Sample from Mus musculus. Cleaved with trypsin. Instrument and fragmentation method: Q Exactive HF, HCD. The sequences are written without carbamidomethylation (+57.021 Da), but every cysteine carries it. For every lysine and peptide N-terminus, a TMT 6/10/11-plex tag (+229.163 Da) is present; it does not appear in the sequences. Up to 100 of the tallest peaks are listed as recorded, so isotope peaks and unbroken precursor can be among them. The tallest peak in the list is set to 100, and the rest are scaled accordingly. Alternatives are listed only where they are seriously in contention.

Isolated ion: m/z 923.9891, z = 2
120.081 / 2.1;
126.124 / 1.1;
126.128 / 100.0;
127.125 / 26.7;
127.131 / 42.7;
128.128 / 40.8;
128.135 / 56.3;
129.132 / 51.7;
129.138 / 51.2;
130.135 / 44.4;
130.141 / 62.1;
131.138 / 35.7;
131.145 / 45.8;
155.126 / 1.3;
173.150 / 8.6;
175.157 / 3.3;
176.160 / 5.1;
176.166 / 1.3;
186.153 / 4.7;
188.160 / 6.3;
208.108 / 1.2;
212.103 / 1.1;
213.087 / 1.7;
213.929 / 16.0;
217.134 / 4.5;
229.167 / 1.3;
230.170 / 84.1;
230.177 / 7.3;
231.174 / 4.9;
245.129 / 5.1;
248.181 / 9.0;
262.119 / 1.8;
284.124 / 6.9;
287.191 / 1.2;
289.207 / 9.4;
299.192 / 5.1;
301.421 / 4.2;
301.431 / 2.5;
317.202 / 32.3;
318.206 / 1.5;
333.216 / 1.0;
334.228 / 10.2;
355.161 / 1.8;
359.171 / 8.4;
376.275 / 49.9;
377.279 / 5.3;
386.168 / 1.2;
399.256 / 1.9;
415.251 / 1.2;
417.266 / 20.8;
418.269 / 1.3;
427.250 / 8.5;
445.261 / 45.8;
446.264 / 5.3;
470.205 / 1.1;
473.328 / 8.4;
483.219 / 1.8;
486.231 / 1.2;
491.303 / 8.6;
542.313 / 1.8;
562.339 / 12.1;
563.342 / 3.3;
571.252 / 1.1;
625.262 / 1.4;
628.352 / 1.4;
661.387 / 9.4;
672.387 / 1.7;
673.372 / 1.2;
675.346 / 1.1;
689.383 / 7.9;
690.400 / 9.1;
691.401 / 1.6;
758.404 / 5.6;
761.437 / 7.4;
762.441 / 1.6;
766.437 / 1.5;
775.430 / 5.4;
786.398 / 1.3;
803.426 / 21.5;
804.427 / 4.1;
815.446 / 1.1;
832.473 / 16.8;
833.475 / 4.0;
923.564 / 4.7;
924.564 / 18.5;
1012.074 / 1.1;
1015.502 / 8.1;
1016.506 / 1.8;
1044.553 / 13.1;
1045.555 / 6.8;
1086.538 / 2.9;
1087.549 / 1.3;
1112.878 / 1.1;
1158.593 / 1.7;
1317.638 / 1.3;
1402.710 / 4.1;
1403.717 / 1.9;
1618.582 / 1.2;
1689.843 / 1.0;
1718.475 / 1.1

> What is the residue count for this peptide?
13 residues in total.

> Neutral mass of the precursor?
1845.964 Da, from (m/z − 1.00728) × 2.

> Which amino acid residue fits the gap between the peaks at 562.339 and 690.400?
It works out to 128.061, which fits glutamine (Q) (residue mass 128.059).

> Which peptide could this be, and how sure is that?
{"SQPFNPDAAQAN(deam)K": "99%"}

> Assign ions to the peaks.
120.081 imm F, 126.124 reporter, 126.128 reporter, 127.125 reporter, 127.131 reporter, 128.128 reporter, 128.135 reporter, 129.132 reporter, 129.138 reporter, 130.135 reporter, 130.141 reporter, 131.138 reporter, 131.145 reporter, 212.103 int NP, 213.087 int PD, 217.134 int PF-28, 230.170 cleaved tag, 231.174 cleaved tag isotope, 245.129 int PF, 262.119 int FN, 284.124 int PDA, 289.207 a1, 317.202 b1, 318.206 b1 isotope, 355.161 int PDAA, 359.171 int PFN, 376.275 y1, 377.279 y1 isotope, 386.168 int DAAQ, 417.266 a2, 418.269 a2 isotope, 427.250 b2-18, 445.261 b2, 446.264 b2 isotope, 483.219 int PDAAQ, 491.303 y2, 542.313 b3, 562.339 y3, 563.342 y3 isotope, 571.252 int PFNPD, 661.387 a4, 672.387 y4-18, 673.372 y4-17, 689.383 b4, 690.400 y4, 691.401 y4 isotope, 761.437 y5, 762.441 y5 isotope, 775.430 a5, 786.398 b5-17, 803.426 b5, 804.427 b5 isotope, 815.446 y6-17, 832.473 y6, 833.475 y6 isotope, 1015.502 b7, 1016.506 b7 isotope, 1044.553 y8, 1045.555 y8 isotope, 1086.538 b8, 1087.549 b8 isotope, 1158.593 y9, 1402.710 y11, 1403.717 y11 isotope

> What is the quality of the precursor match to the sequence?
With a calculated m/z of 923.9886, the error comes to +0.5 ppm.